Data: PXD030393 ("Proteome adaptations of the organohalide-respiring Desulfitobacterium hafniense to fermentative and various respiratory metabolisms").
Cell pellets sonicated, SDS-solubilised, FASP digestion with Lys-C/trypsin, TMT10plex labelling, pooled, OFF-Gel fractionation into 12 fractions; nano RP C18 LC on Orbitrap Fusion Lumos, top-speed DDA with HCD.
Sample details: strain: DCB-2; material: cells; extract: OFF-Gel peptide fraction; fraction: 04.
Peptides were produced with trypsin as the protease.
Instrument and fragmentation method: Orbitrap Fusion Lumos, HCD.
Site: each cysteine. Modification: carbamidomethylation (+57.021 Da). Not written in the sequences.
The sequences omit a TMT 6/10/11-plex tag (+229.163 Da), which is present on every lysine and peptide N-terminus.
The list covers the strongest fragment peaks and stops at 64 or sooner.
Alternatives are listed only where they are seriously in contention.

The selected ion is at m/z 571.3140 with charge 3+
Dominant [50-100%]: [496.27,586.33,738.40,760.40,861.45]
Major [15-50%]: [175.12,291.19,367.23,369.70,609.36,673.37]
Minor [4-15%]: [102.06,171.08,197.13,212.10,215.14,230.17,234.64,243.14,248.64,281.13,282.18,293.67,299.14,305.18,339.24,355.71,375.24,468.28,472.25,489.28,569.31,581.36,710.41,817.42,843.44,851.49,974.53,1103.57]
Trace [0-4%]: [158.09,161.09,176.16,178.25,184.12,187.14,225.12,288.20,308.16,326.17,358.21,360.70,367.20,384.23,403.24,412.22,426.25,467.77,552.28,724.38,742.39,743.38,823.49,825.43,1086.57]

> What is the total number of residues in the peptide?
Number of residues: 13.

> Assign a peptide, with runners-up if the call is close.
HEIEITSSPNSLR
P(correct): 0.99

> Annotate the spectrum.
175.12 y1
288.20 y2
375.24 y3
489.28 y4
586.33 y5
293.67 y5++
673.37 y6
760.40 y7
861.45 y8
974.53 y9
1103.57 y10
367.23 b1
184.12 b1++
496.27 b2
248.64 b2++
609.36 b3
305.18 b3++
738.40 b4
369.70 b4++
851.49 b5
426.25 b5++
158.09 y1-NH3
358.21 y3-NH3
472.25 y4-NH3
569.31 y5-NH3
742.39 y7-H2O
743.38 y7-NH3
843.44 y8-H2O
360.70 b4-H2O++
467.77 b6-H2O++
339.24 a1
468.28 a2
581.36 a3
710.41 a4
823.49 a5
187.14 IT-CO internal
197.13 IT-H2O internal
212.10 PN internal
215.14 IT internal
225.12 EI-H2O internal
243.14 EI internal
281.13 SPN-H2O internal
299.14 SPN internal
412.22 PNSL internal
102.06 imm E
230.17 cleaved tag

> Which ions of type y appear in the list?
y1, y2, y3, y4, y5, y6, y7, y8, y9 and y10.

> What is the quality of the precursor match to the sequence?
The calculated value is m/z 571.3107, and the resulting error is +5.7 ppm.